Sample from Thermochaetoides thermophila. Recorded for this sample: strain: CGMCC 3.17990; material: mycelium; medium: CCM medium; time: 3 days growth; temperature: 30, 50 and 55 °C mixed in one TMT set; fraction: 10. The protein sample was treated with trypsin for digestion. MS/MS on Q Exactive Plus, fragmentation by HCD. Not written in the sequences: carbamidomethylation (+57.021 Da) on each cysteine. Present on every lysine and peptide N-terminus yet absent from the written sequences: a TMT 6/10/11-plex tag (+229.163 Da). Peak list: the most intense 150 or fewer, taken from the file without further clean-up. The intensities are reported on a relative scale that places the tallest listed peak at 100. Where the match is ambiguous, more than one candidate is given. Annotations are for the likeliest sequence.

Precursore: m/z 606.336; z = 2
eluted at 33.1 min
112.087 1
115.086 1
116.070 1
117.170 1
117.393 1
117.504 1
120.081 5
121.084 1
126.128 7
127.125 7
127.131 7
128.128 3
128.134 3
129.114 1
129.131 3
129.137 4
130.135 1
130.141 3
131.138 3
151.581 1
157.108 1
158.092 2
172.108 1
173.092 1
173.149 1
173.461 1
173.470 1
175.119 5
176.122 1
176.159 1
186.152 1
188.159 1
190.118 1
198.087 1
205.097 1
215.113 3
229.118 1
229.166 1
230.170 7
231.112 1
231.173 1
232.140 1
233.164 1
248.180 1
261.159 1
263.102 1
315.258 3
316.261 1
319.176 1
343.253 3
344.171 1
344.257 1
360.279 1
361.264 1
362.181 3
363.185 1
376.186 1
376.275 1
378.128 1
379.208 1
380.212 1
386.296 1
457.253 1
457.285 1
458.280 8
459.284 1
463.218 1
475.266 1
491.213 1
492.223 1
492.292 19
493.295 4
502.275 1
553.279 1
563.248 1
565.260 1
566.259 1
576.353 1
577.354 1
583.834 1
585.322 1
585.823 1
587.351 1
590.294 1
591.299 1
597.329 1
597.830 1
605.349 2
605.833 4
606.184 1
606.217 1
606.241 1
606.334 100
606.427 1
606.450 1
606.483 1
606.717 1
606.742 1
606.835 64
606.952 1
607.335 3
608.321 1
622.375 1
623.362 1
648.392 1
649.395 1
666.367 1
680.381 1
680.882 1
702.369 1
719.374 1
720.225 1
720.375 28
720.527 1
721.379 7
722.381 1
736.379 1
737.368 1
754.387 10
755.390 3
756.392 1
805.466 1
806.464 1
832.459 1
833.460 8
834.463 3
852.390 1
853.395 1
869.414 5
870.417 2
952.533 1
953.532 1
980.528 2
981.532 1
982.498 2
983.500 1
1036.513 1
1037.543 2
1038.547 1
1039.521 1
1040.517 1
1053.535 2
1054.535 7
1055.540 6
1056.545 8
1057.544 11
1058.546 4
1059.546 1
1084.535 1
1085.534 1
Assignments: immonium R-NH3 112.087; immonium F 120.081; immonium F isotope 121.084; tag reporter 126.128; tag reporter 127.125; tag reporter 127.131; tag reporter 128.128; tag reporter 128.134; immonium R 129.114; tag reporter 129.131; tag reporter 129.137; tag reporter 130.135; tag reporter 130.141; tag reporter 131.138; y1-H2O 157.108; y1-NH3 158.092; y1 175.119; y1 isotope 176.122; FG internal 205.097; y2-NH3 215.113; DI internal 229.118; whole tag 230.170; whole tag isotope 231.173; y2 232.140; IF-CO internal 233.164; IF internal 261.159; DF internal 263.102; a1 315.258; a1 isotope 316.261; b1 343.253; b1 isotope 344.257; y3-NH3 362.181; y3-NH3 isotope 363.185; FDI internal 376.186; DFD internal 378.128; y3 379.208; y3 isotope 380.212; b2 458.280; b2 isotope 459.284; y4-NH3 475.266; DFDI internal 491.213; y4 492.292; y4 isotope 493.295; a3 577.354; y5-NH3 590.294; y5-NH3 isotope 591.299; p-H2O++ 597.329; p-H2O++ isotope 597.830; p++ 606.334; b4-H2O 702.369; b4 720.375; b4 isotope 721.379; b4 2nd isotope 722.381; y6-H2O 736.379; y6-NH3 737.368; y6 754.387; y6 isotope 755.390; y6 2nd isotope 756.392; a5 805.466; a5 isotope 806.464; b5 833.460; b5 isotope 834.463; y7-NH3 852.390; y7-NH3 isotope 853.395; y7 869.414; y7 isotope 870.417; a6 952.533; a6 isotope 953.532; b6 980.528; b6 isotope 981.532; b7 1037.543; b7 isotope 1038.547
Peptide call: IDFDIFGR
ID confidence: 99%
Close rivals: none close
Elemental formula: C54[13C]4H87N12[15N]O15
Source protein: methionine--tRNA ligase (CTHT_0026690, G0S6M0)
Protein positions: 100-107
Species: Chaetomium thermophilum
Observed mass: 1210.657 Da
Stretches of unproven order: F3-D4